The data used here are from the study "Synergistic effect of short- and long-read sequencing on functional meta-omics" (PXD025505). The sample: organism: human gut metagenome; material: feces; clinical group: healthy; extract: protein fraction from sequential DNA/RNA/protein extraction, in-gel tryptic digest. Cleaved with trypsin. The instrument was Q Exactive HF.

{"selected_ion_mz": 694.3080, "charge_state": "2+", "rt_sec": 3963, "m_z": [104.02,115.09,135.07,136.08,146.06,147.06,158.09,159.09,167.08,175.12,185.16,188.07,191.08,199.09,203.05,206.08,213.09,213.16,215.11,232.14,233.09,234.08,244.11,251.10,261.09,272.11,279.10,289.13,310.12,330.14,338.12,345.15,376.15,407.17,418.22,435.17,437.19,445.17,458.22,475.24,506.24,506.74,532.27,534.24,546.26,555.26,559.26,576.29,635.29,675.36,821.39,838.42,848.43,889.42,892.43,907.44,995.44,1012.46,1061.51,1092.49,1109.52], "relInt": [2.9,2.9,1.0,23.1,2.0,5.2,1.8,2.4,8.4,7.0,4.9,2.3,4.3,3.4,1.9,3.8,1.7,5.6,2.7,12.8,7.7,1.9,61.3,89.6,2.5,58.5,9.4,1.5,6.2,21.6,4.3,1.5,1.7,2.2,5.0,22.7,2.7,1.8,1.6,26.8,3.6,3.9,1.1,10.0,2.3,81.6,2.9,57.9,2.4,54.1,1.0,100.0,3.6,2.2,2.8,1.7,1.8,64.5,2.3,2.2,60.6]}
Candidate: DYPC[+71.0371]YVTGWGR
Conf.: fairly high
Mods: propionamide on C4
Monoisotopic mass: 1386.6027 Da
Order not fixed by the main ion series: D1-Y2
Peak identities:
* 136.08 = imm. Y
* 158.09 = y1-NH3
* 159.09 = imm. W
* 175.12 = y1
* 215.11 = y2-NH3
* 232.14 = y2
* 244.11 = internal PC[+71.0371]-CO
* 251.10 = a2
* 261.09 = b2-H2O
* 272.11 = internal PC[+71.0371]
* 279.10 = b2
* 310.12 = internal C[+71.0371]Y-CO
* 338.12 = internal C[+71.0371]Y
* 345.15 = internal TGW
* 376.15 = b3
* 418.22 = y3
* 435.17 = internal YPC[+71.0371]
* 437.19 = internal C[+71.0371]YV
* 458.22 = y4-NH3
* 475.24 = y4
* 506.74 = y8²⁺
* 534.24 = internal PC[+71.0371]YV
* 546.26 = y9-H2O²⁺
* 555.26 = y9²⁺
* 559.26 = y5-NH3
* 576.29 = y5
* 635.29 = internal PC[+71.0371]YVT
* 675.36 = y6
* 821.39 = y7-NH3
* 838.42 = y7
* 995.44 = y8-NH3
* 1012.46 = y8
* 1092.49 = y9-NH3
* 1109.52 = y9